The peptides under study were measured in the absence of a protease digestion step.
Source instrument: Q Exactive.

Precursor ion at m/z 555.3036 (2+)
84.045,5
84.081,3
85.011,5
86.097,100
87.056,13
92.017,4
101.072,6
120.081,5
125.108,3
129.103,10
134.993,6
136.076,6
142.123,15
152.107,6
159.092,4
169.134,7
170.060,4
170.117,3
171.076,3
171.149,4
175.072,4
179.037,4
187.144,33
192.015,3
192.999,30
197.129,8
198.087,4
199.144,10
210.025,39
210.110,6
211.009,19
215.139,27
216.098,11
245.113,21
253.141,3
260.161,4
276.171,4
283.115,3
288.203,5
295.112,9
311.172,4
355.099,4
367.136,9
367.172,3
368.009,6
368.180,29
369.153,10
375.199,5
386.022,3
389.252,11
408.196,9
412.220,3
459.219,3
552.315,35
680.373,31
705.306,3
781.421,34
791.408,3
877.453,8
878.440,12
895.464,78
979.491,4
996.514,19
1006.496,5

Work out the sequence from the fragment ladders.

In neutral form, the 2+ precursor at m/z 555.3036 has a mass of 1108.593 Da.

y series, C-terminal end first, starting from the mass of water plus a proton (19.018):
y2 288.203: +269.185 = a gap that fits L/I + R (order open)
y3 389.252: +101.049 = T
y4 552.315: +163.063 = Y
y5 680.373: +128.058 = Q
y6 781.421: +101.048 = T
y7 895.464: +114.043 = N
y8 996.514: +101.050 = T
Subtracting the last y ion from MH+: 113.09 = L/I

Together the steps give LTNTQYT[269.185 Da], with each open stretch written as its mass. L stands for leucine or isoleucine, which have the same mass.

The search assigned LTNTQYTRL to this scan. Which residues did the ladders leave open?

- RL: calculated 269.185, observed 269.185
Peptide mass: 1108.588 Da (calculated).

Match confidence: very strong, 99%
Fragment annotation: immonium Q-NH3 at 84.045 | immonium L/I at 86.097 | immonium N at 87.056 | immonium Q at 101.072 | immonium Y at 136.076 | a2 at 187.144 | b2-H2O at 197.129 | internal TN-H2O at 198.087 | b2 at 215.139 | internal TN at 216.098 | y2 at 288.203 | b3-H2O at 311.172 | y3 at 389.252 | b4-H2O at 412.220 | y4 at 552.315 | y5 at 680.373 | y6 at 781.421 | y7-H2O at 877.453 | y7-NH3 at 878.440 | y7 at 895.464 | y8-NH3 at 979.491 | y8 at 996.514